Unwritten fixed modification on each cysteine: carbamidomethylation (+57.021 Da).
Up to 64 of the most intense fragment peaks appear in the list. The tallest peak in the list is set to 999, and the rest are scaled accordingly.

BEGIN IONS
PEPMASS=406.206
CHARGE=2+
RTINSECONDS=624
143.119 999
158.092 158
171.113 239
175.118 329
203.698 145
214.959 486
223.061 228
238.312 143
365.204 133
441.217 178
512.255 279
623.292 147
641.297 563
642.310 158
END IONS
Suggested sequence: AVEAHER
ID confidence: 0.99
Formula: C33H54N12O12
Theoretical neutral mass: 810.3984 Da
Matched intensity: 69%
Backbone bonds with an ion: 4 of 6
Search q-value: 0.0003
Source protein: Probable cysteine desulfurase (csd, P9WQ69)
Position in protein: 307-313
Measured neutral mass: 810.397 Da
Order not shown by the fragments: A1-V2, H5-E6
Peak identities: a2 143.119; y1-NH3 158.092; b2 171.113; y1 175.118; y3 441.217; y4 512.255; y5-H2O 623.292; y5 641.297

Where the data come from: Origin (species): Mycobacterium tuberculosis. Protease used: trypsin. Instrument: Q Exactive.